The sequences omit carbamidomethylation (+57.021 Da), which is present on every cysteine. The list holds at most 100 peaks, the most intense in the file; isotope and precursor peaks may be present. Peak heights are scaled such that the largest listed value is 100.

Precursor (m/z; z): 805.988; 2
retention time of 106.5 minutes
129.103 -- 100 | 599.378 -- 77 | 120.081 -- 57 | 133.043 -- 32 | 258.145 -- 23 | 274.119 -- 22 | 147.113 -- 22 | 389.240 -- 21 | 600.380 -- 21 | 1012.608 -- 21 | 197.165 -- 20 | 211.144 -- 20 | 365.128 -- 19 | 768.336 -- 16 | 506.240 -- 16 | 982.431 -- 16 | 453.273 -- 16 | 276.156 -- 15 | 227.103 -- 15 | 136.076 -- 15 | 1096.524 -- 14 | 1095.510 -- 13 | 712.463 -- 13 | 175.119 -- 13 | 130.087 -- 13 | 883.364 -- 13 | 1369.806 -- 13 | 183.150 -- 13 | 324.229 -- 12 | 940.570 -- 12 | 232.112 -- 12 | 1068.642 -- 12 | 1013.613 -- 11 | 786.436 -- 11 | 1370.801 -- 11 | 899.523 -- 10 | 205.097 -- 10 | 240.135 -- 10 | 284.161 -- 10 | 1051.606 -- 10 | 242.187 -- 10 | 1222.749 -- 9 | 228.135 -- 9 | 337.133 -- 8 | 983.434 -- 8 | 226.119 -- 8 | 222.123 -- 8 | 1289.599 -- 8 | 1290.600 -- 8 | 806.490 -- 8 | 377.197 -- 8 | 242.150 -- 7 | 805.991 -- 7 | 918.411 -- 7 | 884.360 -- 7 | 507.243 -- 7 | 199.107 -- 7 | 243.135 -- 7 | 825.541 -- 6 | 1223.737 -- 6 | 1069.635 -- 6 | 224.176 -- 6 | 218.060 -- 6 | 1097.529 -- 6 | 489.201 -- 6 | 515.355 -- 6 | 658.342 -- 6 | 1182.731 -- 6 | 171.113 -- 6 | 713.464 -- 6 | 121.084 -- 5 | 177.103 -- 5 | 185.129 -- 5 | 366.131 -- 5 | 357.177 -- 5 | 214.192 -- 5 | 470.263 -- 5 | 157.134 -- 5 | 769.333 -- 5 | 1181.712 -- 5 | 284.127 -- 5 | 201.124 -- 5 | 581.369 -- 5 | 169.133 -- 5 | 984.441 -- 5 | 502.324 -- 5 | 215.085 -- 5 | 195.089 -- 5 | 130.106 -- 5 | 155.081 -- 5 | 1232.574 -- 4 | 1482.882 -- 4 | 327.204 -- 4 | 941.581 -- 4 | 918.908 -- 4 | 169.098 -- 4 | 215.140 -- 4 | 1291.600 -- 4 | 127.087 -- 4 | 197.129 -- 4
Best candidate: KISTIQDILPLLEK
Confidence: 0.99
Alternative assignments: none in contention
PTMs: none
Intensity explained: 47%
Backbone bonds with an ion: 12 of 13
Neutral mass: 1609.961 Da
Assignments:
- 129.10: y1-H2O
- 130.09: y1-NH3
- 130.11: y1-H2O 13C
- 147.11: y1
- 214.19: a2
- 224.18: b2-H2O
- 242.19: b2
- 258.15: y2-H2O
- 276.16: y2
- 324.23: int ILP
- 357.18: int IQD
- 389.24: y3
- 453.27: int PLLE
- 470.26: int IQDI
- 502.32: y4
- 581.37: y5-H2O
- 599.38: y5
- 600.38: y5 13C
- 712.46: y6
- 713.46: y6 13C
- 786.44: b7
- 805.99: prec(2+)
- 806.49: prec(2+) 13C
- 825.54: y7
- 899.52: b8
- 940.57: y8
- 941.58: y8 13C
- 1012.61: b9
- 1013.61: b9 13C
- 1051.61: y9-NH3
- 1068.64: y9
- 1181.71: y10
- 1222.75: b11
- 1369.81: y12
- 1370.80: y12 13C
- 1482.88: y13

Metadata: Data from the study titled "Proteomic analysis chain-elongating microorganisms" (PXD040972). Sample conditions: organism: Clostridium kluyveri-dominated enrichment culture; material: cell pellet; medium: mineral medium. Protease used: trypsin. Fragmentation by HCD; spectra measured on Q Exactive.